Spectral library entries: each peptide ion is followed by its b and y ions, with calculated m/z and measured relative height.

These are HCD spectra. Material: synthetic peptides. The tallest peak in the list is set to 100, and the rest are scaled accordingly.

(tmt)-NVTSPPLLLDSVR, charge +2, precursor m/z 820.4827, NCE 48
175.119 56 y1
274.187 7 y2
344.213 100 b1
361.219 78 y3
443.282 35 b2
476.246 7 y4
544.329 24 b3
589.330 3 y5
631.361 40 b4
702.414 4 y6
728.414 1 b5
815.499 2 y7
912.551 4 y8
938.551 6 b7
1009.604 9 y9
1051.635 2 b8
1096.636 3 y10
1197.684 3 y11
1296.752 1 y12

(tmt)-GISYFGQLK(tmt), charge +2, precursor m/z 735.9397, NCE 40
287.192 78 b1
376.276 100 y1
400.276 53 b2
487.308 74 b3
489.360 46 y2
617.418 17 y3
650.371 64 b4
674.440 54 y4
797.440 34 b5
821.508 36 y5
854.461 33 b6
982.520 58 b7
984.572 21 y6
1071.604 31 y7
1095.604 20 b8
1184.688 4 y8

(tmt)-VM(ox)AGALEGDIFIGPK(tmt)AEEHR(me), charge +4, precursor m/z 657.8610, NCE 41
189.135 32 y1
326.194 37 y2
329.239 19 b1
370.547 2 y7^3
389.554 3 y8^3
455.236 8 y3
476.274 20 b2
506.790 2 y6^2
547.311 13 b3
555.317 28 y7^2
583.828 77 y8^2
604.333 41 b4
640.370 39 y9^2
675.370 100 b5
713.904 36 y10^2
770.446 11 y11^2
788.454 29 b6
827.959 3 y12^2
856.470 12 y13^2
917.496 5 b7
920.991 6 y14^2
974.518 2 b8
1089.545 25 b9
1109.626 3 y7
1166.648 11 y8
1202.629 3 b10
1279.732 3 y9

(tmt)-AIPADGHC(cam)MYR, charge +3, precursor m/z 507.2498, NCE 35
175.119 14 y1
301.207 28 b1
338.182 8 y2
383.660 32 y5^2
412.171 33 y6^2
414.291 100 b2
446.248 10 b7^2
469.223 23 y3
469.684 7 y7^2
505.203 3 y8^2
526.263 9 b8^2
553.729 10 y9^2
582.381 12 b4
591.784 2 b9^2
629.253 87 y4
673.315 2 b10^2
697.408 34 b5
754.430 32 b6
766.312 8 y5
823.334 13 y6
938.361 10 y7
1009.398 5 y8
1106.451 5 y9

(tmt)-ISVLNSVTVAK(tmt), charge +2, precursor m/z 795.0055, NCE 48
343.254 63 b1
376.276 33 y1
430.286 100 b2
447.313 31 y2
529.355 42 b3
546.381 9 y3
642.439 19 b4
647.429 11 y4
746.497 2 y5
756.482 17 b5
833.529 3 y6
843.514 10 b6
942.582 2 b7
1043.630 1 b8

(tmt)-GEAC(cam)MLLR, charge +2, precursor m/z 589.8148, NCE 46
175.119 82 y1
287.192 9 b1
288.203 10 y2
401.287 5 y3
416.234 39 b2
487.271 47 b3
532.328 6 y4
647.302 100 b4
692.358 3 y5
763.395 13 y6
778.343 29 b5
891.427 4 b6
892.438 2 y7